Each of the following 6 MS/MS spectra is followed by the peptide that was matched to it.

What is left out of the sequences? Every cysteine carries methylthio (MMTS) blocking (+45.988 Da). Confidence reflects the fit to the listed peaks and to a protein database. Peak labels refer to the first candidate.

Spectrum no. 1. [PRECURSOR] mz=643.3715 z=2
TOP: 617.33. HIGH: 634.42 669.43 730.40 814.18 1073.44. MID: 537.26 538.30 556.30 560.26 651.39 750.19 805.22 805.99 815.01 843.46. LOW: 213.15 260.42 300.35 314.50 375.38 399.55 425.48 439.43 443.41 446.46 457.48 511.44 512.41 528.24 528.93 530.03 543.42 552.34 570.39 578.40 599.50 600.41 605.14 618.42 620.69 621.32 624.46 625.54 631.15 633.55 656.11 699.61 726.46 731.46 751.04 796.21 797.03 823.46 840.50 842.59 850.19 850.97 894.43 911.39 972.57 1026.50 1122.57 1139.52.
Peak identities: 560.26 y5; 617.33 y6; 730.40 y7; 843.46 y8; 972.57 y9; 1073.44 y10; 537.26 y10++; 213.15 b2; 556.30 b5; 669.43 b6; 726.46 b7; 840.50 b8; 911.39 b9; 1026.50 b10; 1139.52 b11; 651.39 b6-H2O; 823.46 b8-NH3; 894.43 b9-NH3; 1122.57 b11-NH3; 528.24 a5 or y10-H2O++; 634.42 parent-H2O++; 618.42 y6 isotope; 731.46 y7 isotope
First choice: LVTEILGNADLK, 0.99

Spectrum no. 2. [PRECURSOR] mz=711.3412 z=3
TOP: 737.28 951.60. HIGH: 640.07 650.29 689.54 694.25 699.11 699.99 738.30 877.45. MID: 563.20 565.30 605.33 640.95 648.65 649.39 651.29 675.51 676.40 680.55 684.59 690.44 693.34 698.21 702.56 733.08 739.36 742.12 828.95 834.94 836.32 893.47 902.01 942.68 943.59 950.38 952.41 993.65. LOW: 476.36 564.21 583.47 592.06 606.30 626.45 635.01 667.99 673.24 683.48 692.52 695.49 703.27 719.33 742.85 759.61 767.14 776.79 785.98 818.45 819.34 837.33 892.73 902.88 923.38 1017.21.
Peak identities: 563.20 y5; 650.29 y6; 737.28 y7; 836.32 y8; 923.38 y9; 592.06 y12++; 902.01 y19++; 951.60 y20++; 1017.21 y21++; 605.33 b13++; 698.21 b15++; 742.12 b16++; 828.95 b18++; 993.65 b21++; 719.33 y7-H2O; 950.38 b10 or b20++; 564.21 y5 isotope; 738.30 y7 isotope; 837.33 y8 isotope
First choice: VMVNGIAHGASGDSVSSSQNSK, 0.99

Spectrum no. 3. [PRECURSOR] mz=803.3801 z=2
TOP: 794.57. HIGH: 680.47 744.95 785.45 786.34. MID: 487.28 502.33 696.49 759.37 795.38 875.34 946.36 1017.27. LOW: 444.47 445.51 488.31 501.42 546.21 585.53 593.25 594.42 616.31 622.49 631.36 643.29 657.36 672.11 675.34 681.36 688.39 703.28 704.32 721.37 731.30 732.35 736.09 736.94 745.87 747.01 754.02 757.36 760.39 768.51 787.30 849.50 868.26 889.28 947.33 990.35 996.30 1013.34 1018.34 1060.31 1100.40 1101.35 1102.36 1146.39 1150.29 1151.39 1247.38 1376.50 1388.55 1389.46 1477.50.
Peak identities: 546.21 y6; 675.34 y7; 875.34 y9; 946.36 y10; 1017.27 y11; 1146.39 y12; 1376.50 y14; 731.30 b7; 1060.31 b10; 1388.55 b14; 657.36 y7-H2O; 786.34 y8-H2O; 643.29 b6-NH3; 703.28 a7; 794.57 parent-H2O++; 947.33 y10 isotope; 1018.34 y11 isotope
First choice: KTETEAAAEEAGAEAK, 0.99

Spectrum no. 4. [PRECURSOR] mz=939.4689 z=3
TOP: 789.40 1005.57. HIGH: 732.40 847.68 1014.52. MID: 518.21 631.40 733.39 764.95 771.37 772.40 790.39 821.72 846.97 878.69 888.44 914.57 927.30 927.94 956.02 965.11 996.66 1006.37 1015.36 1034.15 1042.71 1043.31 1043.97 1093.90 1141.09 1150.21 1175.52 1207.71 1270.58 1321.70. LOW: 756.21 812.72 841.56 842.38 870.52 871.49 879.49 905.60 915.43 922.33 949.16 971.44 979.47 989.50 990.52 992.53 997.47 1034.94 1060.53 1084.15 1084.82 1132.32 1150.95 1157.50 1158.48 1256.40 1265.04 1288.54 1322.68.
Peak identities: 518.21 y4; 631.40 y5; 732.40 y6; 789.40 y7; 888.44 y8; 989.50 y9; 1060.53 y10; 1175.52 y11; 1288.54 y12; 764.95 b14++; 821.72 b15++; 914.57 b17++; 965.11 b18++; 1014.52 b19++; 1043.31 b20++; 1093.90 b21++; 1150.21 b22++; 1265.04 b24++; 1321.70 b25++; 771.37 y7-H2O; 971.44 y9-H2O; 1157.50 y11-H2O; 1270.58 y12-H2O; 905.60 b17-H2O++; 956.02 b18-H2O++; 1005.57 b19-H2O++; 1034.15 b20-H2O++; 1141.09 b22-H2O++; 733.39 y6 isotope; 772.40 y7-H2O isotope; 790.39 y7 isotope; 990.52 y9 isotope
First choice: KSGIAGEDDWENLLIDATVGTIDDLR, 0.99

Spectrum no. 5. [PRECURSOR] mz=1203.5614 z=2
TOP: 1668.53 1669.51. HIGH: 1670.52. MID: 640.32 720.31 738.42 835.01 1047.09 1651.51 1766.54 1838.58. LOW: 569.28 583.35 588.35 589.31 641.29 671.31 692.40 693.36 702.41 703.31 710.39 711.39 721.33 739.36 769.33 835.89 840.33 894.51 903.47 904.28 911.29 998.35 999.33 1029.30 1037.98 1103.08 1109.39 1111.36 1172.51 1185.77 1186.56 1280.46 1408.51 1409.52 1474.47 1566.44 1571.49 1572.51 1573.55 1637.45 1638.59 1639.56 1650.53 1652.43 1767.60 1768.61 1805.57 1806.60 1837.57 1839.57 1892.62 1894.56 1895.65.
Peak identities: 569.28 y5; 640.32 y6; 769.33 y7; 840.33 y8; 911.29 y9; 998.35 y10; 1474.47 y14; 1571.49 y15; 1668.53 y16; 1805.57 y17; 1892.62 y18; 1047.09 y20++; 1111.36 y21++; 738.42 b7; 1280.46 b12; 1408.51 b13; 1566.44 b15; 1637.45 b16; 1766.54 b17; 1837.57 b18; 1894.56 b19; 1109.39 y11-NH3; 1650.53 y16-H2O; 1651.51 y16-NH3; 720.31 b7-H2O; 710.39 a7; 835.01 b8 or y16++; 641.29 y6 isotope; 721.33 b7-H2O isotope; 739.36 b7 isotope; 999.33 y10 isotope; 1572.51 y15 isotope; 1638.59 b16 isotope; 1652.43 y16-NH3 isotope; 1669.51 y16 isotope; 1767.60 b17 isotope; 1806.60 y17 isotope; 1895.65 b19 isotope
First choice: AIESLSHPPCQAQSAAEAGTYTK, 0.99

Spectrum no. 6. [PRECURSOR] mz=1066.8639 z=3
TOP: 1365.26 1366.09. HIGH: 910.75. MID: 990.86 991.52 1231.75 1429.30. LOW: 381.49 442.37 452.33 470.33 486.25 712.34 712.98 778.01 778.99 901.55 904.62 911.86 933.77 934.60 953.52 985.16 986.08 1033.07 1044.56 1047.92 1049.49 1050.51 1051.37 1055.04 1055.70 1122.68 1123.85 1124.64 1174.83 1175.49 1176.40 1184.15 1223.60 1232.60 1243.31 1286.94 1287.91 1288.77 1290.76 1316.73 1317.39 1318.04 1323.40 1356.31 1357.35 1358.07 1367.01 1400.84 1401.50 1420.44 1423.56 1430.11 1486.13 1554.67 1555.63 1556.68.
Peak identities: 486.25 y5; 1174.83 y21++; 1231.75 y22++; 1316.73 y24++; 1365.26 y25++; 910.75 y25+++; 1400.84 y26++; 1429.30 y27++; 1486.13 y28++; 990.86 y28+++; 470.33 b5; 1356.31 y25-H2O++; 934.60 b10-H2O
First choice: EVLGAPGINTFGELMDMPNIQELKDGPNAK, 0.90

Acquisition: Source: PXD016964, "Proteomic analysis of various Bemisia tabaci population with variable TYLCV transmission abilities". The sample originates from Bemisia tabaci. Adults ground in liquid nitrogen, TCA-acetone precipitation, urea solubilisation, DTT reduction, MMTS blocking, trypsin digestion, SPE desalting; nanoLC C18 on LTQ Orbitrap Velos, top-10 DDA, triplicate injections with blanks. Recorded for this sample: material: whole adult insects; medium: cotton seedlings. For digestion, trypsin was used. Run on LTQ Orbitrap Velos. MS2 resolution: low (0.5 m/z tolerance).